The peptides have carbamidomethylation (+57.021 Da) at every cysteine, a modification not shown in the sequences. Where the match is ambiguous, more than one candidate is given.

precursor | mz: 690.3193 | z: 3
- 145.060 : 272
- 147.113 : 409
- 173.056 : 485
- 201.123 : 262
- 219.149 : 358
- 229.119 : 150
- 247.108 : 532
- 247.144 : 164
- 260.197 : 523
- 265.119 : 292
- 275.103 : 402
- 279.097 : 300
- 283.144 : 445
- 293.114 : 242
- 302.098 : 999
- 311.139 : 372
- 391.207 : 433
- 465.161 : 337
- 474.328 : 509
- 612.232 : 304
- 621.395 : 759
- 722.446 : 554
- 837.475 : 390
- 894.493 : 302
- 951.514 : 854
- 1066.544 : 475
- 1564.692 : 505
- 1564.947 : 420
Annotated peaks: a2 at 145.060 | y1 at 147.113 | b2 at 173.056 | int VE-CO at 201.123 | int FV-CO at 219.149 | int VE at 229.119 | int FV at 247.144 | y2 at 260.197 | int EY-CO at 265.119 | int EY-H2O at 275.103 | int YD at 279.097 | int YF-CO at 283.144 | int EY at 293.114 | b3 at 302.098 | int YF at 311.139 | b4 at 465.161 | y4 at 474.328 | b5 at 612.232 | y5 at 621.395 | y6 at 722.446 | y7 at 837.475 | y8 at 894.493 | y9 at 951.514 | y10 at 1066.544
Best match: DGEYFVEYDGGN(deam)TFTILK (confidence 98%)
Modifications: deamidation on N12; Theoretical neutral mass: 2067.9313 Da; Error: +2.3 ppm; Share of listed intensity explained: 84%; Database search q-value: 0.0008; Measured neutral mass: 2067.936 Da; Residues the ladder does not order: D1-G2, V6-Y8, T15-I16

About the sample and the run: Species: Rattus norvegicus. Digestion: trypsin.